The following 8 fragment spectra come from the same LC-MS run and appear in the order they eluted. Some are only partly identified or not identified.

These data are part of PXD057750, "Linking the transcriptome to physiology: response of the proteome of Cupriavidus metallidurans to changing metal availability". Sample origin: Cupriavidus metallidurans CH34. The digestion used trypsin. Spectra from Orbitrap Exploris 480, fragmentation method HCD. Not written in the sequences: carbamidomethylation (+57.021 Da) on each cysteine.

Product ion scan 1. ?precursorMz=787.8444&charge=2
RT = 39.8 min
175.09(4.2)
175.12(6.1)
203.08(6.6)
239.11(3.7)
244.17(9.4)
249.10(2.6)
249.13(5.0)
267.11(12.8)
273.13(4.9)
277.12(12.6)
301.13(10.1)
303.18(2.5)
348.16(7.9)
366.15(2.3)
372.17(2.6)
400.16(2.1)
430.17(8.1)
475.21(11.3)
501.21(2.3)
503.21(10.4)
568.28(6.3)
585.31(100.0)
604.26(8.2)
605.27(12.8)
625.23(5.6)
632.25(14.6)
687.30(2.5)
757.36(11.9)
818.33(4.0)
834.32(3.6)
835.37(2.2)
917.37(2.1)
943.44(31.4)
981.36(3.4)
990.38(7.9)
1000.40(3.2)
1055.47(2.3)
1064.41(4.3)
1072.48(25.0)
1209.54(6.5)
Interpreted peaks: 175.09 (a2); 175.12 (y1); 203.08 (b2); 239.11 (int HE-CO); 249.10 (int HE-H2O); 267.11 (int HE); 273.13 (int YH-CO); 301.13 (int YH); 303.18 (y2); 366.15 (b3); 372.17 (int AYH); 430.17 (int YHE); 475.21 (a4); 501.21 (int AYHE); 503.21 (b4); 568.28 (y5-NH3); 585.31 (y5); 605.27 (y10^2); 632.25 (b5); 757.36 (y7); 818.33 (b6); 943.44 (y8); 990.38 (b8); 1072.48 (y9); 1209.54 (y10)
Putative peptide: MAYHEWGDPANQR
Conf.: 99%
Matched intensity: 81%; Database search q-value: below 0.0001; Order not shown by the fragments: M1-A2, G7-D8, P9-N11

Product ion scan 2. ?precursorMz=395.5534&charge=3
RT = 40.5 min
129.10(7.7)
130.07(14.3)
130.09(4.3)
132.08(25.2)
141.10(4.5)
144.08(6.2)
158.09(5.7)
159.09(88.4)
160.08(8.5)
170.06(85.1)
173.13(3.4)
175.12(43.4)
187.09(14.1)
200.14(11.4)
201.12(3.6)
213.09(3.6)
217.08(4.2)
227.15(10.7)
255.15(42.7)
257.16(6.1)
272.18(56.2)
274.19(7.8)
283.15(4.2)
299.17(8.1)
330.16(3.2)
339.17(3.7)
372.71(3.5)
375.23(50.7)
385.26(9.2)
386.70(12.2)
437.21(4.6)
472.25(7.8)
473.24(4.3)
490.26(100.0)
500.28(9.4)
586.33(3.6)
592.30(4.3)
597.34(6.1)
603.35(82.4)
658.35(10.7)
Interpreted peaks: 158.09 (y1-NH3); 175.12 (y1); 255.15 (y2-NH3); 272.18 (y2); 299.17 (y5^2); 385.26 (y3); 500.28 (y4); 597.34 (y5)
Putative peptide: KMITNPDLPR
Conf.: 99%
Matched intensity: 23%; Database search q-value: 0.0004; Order not shown by the fragments: K1-N5

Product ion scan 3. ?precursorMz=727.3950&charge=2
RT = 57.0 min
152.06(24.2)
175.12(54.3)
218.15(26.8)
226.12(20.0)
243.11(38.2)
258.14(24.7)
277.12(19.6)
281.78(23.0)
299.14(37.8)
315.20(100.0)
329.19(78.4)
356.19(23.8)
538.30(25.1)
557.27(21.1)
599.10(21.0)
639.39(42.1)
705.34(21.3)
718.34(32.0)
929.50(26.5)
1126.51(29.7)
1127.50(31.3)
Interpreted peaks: 218.15 (y2); 243.11 (b3); 315.20 (y3); 356.19 (b4); 538.30 (b6-CH4SO); 639.39 (y6)
Putative peptide: GGQIM[Oxidation]VVNPQVPAK
Conf.: 90%
Matched intensity: 36%; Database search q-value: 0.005; Order not shown by the fragments: G1-Q3, M5-N8, P9-V11, A13-K14

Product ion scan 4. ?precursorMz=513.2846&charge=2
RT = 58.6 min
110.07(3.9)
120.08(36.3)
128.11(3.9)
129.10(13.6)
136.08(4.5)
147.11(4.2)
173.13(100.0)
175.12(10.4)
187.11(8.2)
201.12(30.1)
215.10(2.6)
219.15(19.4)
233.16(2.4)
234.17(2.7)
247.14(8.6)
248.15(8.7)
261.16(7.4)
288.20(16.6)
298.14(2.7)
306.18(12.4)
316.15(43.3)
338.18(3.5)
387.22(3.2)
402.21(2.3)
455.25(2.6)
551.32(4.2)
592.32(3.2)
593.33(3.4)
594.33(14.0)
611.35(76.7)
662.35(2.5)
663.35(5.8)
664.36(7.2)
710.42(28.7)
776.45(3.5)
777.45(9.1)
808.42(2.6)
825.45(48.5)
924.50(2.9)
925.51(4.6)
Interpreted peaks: 173.13 (a2); 175.12 (y1); 187.11 (int VD-CO); 201.12 (b2); 215.10 (int VD); 288.20 (y2); 298.14 (b3-H2O); 306.18 (y5^2); 316.15 (b3); 594.33 (y5-NH3); 611.35 (y5); 710.42 (y6); 808.42 (y7-NH3); 825.45 (y7)
Putative peptide: TVDVPPELR
Conf.: 99%
Matched intensity: 70%; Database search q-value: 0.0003; Order not shown by the fragments: T1-V2, P5-E7

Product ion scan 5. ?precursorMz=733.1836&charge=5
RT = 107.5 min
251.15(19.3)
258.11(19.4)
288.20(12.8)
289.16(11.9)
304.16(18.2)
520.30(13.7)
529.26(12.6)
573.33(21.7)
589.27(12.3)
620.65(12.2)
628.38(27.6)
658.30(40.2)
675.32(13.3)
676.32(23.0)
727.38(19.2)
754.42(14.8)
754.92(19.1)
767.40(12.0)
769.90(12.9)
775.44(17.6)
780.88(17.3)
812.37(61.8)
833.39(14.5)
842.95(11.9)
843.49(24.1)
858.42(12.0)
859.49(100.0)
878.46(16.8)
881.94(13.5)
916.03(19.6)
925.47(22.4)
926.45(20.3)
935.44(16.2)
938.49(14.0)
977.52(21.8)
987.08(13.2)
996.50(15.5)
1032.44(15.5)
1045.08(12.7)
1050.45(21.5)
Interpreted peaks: 251.15 (b2); 258.11 (int DAA); 529.26 (b4); 573.33 (y16^3); 628.38 (y6); 658.30 (b5); 754.42 (y14^2); 754.92 (y14^2 isotope); 812.37 (b7); 859.49 (y16^2); 916.03 (y17^2); 925.47 (b8); 987.08 (y19^2); 996.50 (b9)
Putative peptide: HLFMEPGLASQAYEDAALPIGHQQTISKPSVVAR
Conf.: 90%
Matched intensity: 50%; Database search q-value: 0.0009; Order not shown by the fragments: H1-L2, F3-M4, P6-G7, S10-D15, P19-I20, G21-K28, P29-R34

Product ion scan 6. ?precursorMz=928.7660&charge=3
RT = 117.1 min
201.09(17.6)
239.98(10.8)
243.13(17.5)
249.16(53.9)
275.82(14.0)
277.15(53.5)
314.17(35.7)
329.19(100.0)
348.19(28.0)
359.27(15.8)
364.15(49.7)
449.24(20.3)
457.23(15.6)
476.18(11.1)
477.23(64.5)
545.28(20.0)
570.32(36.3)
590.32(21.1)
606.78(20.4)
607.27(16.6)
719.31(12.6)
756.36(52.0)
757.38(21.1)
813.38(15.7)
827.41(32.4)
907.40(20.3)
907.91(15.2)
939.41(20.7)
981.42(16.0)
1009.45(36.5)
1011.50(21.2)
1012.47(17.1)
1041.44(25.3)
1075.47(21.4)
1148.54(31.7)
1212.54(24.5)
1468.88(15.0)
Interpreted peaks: 201.09 (int AE); 243.13 (int EL); 249.16 (a2); 277.15 (b2); 314.17 (int AEL); 329.19 (y3); 348.19 (b3); 364.15 (int YAE); 449.24 (a4); 477.23 (b4); 590.32 (b5); 606.78 (y11^2); 756.36 (y7); 827.41 (y8); 907.40 (y18-CH4SO^2); 939.41 (y18^2); 1009.45 (y20-CH4SO^2); 1041.44 (y20^2); 1075.47 (y10); 1148.54 (y11-CH4SO); 1212.54 (y11)
Putative peptide: IYAELIGFGMSGDAFHM[Oxidation]TAPNTDGPR
Conf.: 90%
Matched intensity: 73%; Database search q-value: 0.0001; Order not shown by the fragments: I1-Y2, G7-F8, G9-F15, M17-T18, P20-D23, G24-R26

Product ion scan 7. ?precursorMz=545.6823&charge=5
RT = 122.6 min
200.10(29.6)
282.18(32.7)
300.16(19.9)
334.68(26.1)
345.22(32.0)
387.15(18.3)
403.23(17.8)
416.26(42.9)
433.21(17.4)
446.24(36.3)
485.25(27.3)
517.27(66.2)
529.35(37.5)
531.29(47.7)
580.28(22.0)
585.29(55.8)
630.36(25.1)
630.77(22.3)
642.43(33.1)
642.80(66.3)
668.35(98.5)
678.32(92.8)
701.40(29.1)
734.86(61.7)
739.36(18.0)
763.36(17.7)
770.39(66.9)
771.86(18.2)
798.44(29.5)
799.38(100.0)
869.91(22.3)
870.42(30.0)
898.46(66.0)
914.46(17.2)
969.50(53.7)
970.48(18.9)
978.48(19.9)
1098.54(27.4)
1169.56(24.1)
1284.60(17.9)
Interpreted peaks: 446.24 (y4); 517.27 (y5); 630.36 (y6); 701.40 (y7); 771.86 (b13^2); 798.44 (y8); 869.91 (b15-H2O^2); 870.42 (b15-H2O^2 isotope); 914.46 (b16^2)
Putative peptide: HPDEM[Oxidation]LTHHLLDSLTAVPALAEAAR
Conf.: 90%
Matched intensity: 18%; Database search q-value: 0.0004; Order not shown by the fragments: H1-S13, L14-A16, E22-R25

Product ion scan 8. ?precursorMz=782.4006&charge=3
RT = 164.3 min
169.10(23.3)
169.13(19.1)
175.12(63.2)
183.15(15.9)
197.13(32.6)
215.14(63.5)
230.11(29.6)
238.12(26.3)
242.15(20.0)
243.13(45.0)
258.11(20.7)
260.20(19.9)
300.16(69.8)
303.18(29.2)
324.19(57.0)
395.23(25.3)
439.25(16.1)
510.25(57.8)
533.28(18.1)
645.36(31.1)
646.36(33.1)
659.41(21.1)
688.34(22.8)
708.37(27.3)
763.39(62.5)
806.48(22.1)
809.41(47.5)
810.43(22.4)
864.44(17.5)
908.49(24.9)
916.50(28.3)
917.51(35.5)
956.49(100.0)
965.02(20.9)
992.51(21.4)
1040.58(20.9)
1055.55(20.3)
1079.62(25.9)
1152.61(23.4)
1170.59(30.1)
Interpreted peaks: 260.20 (y2); 395.23 (y8-NH3^2); 659.41 (y7); 688.34 (b7); 806.48 (y8); 1040.58 (y10)
Putative peptide: AAM[Oxidation]ADLVFDNLQSFFATGAVLK
Conf.: 60%